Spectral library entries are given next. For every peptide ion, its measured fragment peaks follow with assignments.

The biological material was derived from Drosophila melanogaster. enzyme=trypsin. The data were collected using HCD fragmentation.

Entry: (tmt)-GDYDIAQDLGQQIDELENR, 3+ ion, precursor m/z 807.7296
> 112.09 : 2 (imm R-NH3)
> 120.08 : 6
> 136.08 : 4 (imm Y)
> 158.09 : 3 (y1-NH3+)
> 169.06 : 2
> 175.12 : 12 (y1+)
> 186.09 : 5 (int. GQ)
> 197.13 : 4
> 200.10 : 7 (int. AQ)
> 201.12 : 5 (int. DI-CO)
> 216.10 : 2 (int. QD-CO)
> 225.12 : 3 (int. EL-H2O)
> 226.08 : 3
> 227.07 : 4 (int. DE-H2O)
> 227.86 : 4
> 229.12 : 4 (int. DI)
> 230.17 : 12 (cleaved tag)
> 240.10 : 4
> 243.13 : 3 (int. EL)
> 244.09 : 9 (int. QD)
> 245.08 : 6 (int. DE)
> 272.14 : 6 (y2-NH3+)
> 289.16 : 15 (y2+)
> 297.12 : 5
> 298.10 : 9
> 314.15 : 3 (int. GQQ)
> 315.13 : 10 (int. AQD)
> 340.15 : 3 (int. IDE-H2O)
> 357.18 : 3 (int. QDL)
> 358.16 : 4 (int. IDE)
> 376.28 : 3
> 397.20 : 2
> 402.22 : 9 (b2+)
> 418.21 : 7 (y3+)
> 432.72 : 2
> 531.29 : 11 (y4+)
> 565.28 : 6 (b3+)
> 642.32 : 4 (y5-H2O+)
> 660.33 : 18 (y5+)
> 679.31 : 4
> 680.31 : 100 (b4+)
> 765.40 : 5 (a5+)
> 775.36 : 22 (y6+)
> 792.40 : 2
> 793.39 : 45 (b5+)
> 836.44 : 3 (a6+)
> 864.43 : 29 (b6+)
> 881.46 : 2
> 888.44 : 16 (y7+)
> 992.49 : 5 (b7+)
> 998.49 : 4 (y8-H2O+)
> 999.48 : 6 (y8-NH3+)
> 1016.50 : 12 (y8+)
> 1090.49 : 3 (b8-NH3+)
> 1107.52 : 29 (b8+)
> 1126.55 : 2 (y9-H2O+)
> 1127.53 : 3 (y9-NH3+)
> 1144.56 : 4 (y9+)
> 1184.56 : 2 (y10-NH3+)
> 1201.58 : 19 (y10+)
> 1220.60 : 3 (b9+)
> 1277.63 : 2 (b10+)
> 1314.67 : 3 (y11+)
> 1429.70 : 3 (y12+)
Confidence in the match: near certain, 99%